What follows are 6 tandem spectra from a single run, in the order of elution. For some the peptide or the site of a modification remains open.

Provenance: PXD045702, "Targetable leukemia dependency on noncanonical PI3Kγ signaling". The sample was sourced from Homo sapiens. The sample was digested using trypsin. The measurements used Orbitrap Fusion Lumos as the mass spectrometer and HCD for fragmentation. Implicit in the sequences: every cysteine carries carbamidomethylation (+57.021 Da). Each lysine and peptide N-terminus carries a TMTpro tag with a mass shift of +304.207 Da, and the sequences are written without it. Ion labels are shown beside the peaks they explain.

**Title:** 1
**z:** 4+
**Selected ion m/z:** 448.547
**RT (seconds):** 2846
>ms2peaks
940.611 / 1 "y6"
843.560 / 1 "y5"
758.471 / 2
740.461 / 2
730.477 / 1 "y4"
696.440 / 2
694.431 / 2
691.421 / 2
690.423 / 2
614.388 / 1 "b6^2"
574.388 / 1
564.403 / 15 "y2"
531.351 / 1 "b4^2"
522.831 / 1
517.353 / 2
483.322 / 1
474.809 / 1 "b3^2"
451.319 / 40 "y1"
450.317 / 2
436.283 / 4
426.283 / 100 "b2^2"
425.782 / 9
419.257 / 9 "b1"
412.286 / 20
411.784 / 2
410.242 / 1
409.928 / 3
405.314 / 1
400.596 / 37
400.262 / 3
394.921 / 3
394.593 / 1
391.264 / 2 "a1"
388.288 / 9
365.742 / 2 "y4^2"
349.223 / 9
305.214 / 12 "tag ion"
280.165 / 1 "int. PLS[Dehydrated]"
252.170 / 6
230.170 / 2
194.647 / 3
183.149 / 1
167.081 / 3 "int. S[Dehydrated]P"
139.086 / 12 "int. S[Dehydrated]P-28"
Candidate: NKPLS[Dehydrated]PIK
Confidence in the match: 90%
Other possibilities: none found
Modified residues: dehydration on S5; Observed mass: 1790.159 Da

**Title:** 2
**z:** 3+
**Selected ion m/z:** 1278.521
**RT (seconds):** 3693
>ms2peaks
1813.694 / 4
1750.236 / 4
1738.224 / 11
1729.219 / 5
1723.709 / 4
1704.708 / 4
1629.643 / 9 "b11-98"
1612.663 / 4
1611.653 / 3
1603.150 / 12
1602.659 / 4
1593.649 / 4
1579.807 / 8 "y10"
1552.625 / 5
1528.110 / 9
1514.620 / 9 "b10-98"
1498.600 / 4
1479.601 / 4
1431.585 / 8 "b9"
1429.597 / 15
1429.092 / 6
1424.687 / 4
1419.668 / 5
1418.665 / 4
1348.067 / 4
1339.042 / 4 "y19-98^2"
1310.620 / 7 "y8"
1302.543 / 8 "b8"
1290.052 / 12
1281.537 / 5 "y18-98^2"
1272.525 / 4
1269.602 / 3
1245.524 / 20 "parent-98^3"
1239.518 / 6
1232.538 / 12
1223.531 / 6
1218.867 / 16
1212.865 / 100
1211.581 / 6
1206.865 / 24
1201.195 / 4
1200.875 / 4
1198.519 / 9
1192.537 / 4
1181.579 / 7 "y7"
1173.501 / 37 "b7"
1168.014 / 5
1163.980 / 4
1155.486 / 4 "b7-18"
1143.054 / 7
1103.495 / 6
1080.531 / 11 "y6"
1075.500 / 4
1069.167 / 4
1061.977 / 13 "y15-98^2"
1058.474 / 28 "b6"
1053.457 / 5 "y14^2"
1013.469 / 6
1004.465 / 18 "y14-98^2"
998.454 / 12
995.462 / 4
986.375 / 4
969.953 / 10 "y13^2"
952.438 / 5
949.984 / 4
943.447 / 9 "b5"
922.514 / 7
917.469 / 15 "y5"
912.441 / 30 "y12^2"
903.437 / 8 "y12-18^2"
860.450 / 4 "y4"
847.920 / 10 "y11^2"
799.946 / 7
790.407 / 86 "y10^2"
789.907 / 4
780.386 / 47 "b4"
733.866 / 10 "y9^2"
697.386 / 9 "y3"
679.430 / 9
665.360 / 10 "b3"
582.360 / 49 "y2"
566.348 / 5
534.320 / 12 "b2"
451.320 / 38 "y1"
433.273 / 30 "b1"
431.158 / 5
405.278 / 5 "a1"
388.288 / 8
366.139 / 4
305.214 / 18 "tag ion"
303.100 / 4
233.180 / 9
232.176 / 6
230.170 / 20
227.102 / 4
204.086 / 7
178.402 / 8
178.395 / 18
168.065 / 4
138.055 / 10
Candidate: QTMDYDDEET[Phospho]DS[Phospho]DEDIRETYGYDMK isolated at M+1
Confidence in the match: 99%
Other possibilities: none found
Modified residues: phosphorylation on T10 and phosphorylation on S12; Observed mass: 3832.541 Da (M+1 peak)

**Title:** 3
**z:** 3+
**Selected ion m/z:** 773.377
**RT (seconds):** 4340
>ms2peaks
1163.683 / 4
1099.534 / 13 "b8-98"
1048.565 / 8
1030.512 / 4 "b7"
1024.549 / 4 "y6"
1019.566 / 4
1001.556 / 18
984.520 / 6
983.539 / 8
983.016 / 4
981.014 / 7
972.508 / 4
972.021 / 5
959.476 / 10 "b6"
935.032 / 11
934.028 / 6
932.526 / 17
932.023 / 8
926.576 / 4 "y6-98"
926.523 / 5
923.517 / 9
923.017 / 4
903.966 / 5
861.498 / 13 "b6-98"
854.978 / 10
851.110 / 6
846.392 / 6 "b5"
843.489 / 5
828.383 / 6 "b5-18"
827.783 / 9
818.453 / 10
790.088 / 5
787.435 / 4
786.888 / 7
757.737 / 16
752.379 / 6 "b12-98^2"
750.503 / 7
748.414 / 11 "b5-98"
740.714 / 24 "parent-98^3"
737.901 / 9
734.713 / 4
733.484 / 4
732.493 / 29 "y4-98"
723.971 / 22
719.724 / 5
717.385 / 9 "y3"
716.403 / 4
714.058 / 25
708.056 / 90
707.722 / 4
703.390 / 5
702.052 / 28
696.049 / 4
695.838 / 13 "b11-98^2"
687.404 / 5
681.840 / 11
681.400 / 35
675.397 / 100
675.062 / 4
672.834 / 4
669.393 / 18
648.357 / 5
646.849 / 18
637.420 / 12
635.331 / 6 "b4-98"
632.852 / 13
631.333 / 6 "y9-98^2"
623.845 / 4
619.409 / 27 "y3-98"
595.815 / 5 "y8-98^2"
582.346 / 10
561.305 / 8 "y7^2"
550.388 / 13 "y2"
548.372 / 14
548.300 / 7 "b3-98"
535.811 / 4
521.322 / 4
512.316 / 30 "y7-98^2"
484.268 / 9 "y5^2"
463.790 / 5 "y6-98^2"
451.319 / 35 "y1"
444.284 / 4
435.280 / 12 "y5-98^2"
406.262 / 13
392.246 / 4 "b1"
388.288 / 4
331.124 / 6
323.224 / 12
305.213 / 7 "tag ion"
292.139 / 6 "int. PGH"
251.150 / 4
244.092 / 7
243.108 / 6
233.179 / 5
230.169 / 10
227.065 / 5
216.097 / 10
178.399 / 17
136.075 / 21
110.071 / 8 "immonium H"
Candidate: SSS[Phospho]SLLAS[Phospho]PGHIS[Phospho]VK
Confidence in the match: 60%
Other possibilities: SS[Phospho]SSLLAS[Phospho]PGHIS[Phospho]VK, 30%; SSSS[Phospho]LLAS[Phospho]PGHIS[Phospho]VK, 5%
Observed mass: 2317.109 Da

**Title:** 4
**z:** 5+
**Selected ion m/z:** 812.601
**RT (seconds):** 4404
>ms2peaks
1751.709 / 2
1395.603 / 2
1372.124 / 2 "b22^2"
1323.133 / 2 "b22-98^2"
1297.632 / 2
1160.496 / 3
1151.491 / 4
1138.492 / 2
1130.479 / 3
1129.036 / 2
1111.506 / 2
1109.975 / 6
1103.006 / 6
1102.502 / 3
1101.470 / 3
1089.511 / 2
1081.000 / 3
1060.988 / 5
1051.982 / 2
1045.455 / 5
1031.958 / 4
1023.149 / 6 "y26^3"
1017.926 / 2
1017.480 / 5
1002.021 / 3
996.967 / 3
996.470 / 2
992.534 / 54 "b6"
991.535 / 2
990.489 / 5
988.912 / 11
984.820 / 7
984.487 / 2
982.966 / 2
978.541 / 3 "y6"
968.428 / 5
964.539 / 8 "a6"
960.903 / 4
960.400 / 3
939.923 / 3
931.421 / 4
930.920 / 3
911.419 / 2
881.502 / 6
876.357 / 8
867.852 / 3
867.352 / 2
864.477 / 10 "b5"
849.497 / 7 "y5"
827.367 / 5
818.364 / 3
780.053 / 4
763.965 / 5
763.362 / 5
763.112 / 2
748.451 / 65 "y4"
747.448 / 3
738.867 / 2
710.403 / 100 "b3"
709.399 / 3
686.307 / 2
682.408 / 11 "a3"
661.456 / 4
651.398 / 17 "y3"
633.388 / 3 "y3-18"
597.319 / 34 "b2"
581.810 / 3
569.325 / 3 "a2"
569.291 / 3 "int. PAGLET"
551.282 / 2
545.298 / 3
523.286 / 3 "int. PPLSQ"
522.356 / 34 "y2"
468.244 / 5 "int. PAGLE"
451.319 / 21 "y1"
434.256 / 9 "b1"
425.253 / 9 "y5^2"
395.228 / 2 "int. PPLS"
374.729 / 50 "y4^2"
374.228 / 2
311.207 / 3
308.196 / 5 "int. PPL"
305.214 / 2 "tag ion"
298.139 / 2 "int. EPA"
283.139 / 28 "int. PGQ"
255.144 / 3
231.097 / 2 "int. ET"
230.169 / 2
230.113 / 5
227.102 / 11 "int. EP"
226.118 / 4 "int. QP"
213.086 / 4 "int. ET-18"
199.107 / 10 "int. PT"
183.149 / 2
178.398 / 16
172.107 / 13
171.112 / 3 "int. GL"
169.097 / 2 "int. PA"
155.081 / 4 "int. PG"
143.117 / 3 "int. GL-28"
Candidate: EYIPGQPPLSQSSDSSPTRN[Deamidated]S[Phospho]EPAGLETPEAK
Confidence in the match: 65%
Other possibilities: EYIPGQPPLSQ[Deamidated]SSDSSPTRNS[Phospho]EPAGLETPEAK, 15%
Observed mass: 4057.969 Da

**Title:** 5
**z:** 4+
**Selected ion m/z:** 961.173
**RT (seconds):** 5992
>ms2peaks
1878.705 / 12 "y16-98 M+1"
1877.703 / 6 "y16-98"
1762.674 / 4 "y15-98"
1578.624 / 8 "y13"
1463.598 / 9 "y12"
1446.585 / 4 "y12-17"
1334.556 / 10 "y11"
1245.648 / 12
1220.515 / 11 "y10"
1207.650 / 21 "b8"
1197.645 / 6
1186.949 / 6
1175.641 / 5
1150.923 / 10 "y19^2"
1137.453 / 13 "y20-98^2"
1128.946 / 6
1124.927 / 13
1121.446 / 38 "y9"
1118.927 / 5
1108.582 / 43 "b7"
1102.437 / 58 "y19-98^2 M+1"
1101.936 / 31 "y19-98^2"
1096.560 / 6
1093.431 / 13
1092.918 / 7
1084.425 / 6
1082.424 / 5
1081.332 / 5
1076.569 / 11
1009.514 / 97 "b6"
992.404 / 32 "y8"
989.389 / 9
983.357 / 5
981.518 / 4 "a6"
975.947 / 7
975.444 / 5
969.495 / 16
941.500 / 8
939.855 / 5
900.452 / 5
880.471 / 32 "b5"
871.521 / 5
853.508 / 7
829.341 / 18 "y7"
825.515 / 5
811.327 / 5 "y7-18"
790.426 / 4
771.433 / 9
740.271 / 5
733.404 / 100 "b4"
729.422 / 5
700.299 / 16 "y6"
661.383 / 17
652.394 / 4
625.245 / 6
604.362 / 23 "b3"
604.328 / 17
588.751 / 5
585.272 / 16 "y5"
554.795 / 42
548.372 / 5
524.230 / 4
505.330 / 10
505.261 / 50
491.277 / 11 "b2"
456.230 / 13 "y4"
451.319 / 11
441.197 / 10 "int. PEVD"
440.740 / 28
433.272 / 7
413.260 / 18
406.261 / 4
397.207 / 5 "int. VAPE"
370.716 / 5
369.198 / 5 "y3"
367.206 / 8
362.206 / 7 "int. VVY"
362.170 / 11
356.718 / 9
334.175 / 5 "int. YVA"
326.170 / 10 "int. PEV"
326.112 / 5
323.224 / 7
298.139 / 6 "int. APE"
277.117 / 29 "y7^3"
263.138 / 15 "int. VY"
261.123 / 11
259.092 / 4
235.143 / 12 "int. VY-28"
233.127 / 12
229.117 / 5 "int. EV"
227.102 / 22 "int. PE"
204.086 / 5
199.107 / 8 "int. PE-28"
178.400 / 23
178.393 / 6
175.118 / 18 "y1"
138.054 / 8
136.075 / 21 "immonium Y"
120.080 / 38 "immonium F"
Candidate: GEIEFEVVYVAPEVDS[Phospho]DDENVEYEDESGHR isolated at M+1
Confidence in the match: 99%
Other possibilities: none found
Modified residues: phosphorylation on S16; Observed mass: 3840.663 Da (M+1 peak)

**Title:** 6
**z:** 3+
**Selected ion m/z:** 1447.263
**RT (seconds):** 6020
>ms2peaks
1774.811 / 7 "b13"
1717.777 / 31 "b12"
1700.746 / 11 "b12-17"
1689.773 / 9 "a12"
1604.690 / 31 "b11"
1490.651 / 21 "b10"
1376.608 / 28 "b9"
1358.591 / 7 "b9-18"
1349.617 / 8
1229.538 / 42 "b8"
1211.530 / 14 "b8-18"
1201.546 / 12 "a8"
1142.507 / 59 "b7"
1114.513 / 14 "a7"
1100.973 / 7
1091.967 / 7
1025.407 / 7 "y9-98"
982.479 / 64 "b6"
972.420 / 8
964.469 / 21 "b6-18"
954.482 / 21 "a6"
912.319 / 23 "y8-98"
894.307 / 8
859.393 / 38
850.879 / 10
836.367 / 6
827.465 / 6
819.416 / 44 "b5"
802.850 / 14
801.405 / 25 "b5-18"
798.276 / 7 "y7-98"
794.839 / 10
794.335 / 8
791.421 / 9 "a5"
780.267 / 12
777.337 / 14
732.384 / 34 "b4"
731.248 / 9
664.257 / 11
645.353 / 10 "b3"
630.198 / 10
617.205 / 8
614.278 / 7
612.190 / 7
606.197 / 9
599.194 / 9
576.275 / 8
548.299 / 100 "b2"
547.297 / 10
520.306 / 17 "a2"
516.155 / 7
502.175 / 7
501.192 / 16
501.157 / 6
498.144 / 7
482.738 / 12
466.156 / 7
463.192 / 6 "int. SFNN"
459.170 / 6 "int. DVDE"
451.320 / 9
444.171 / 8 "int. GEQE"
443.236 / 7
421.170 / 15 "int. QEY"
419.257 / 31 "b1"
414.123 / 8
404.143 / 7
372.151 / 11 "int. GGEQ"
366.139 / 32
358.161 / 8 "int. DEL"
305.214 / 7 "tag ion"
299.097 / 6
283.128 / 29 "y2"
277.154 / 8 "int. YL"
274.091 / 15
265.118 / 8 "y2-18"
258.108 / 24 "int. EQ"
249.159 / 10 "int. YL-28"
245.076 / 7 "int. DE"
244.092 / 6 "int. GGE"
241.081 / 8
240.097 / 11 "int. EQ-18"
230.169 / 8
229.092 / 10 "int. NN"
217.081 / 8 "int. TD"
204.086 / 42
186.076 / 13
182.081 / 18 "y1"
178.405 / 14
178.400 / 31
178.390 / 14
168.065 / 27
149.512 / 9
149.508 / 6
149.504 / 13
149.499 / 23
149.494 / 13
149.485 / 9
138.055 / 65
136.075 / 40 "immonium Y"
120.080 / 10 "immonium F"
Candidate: NEPSSYCSFNNIGGEQEYLYTDVDELNDSDS[Phospho]ETY isolated at M+1
Confidence in the match: 50%
Other possibilities: NEPSSYCSFNNIGGEQEYLYTDVDELNDS[Phospho]DSETY isolated at M+1, 45%
Observed mass: 4338.767 Da (M+1 peak)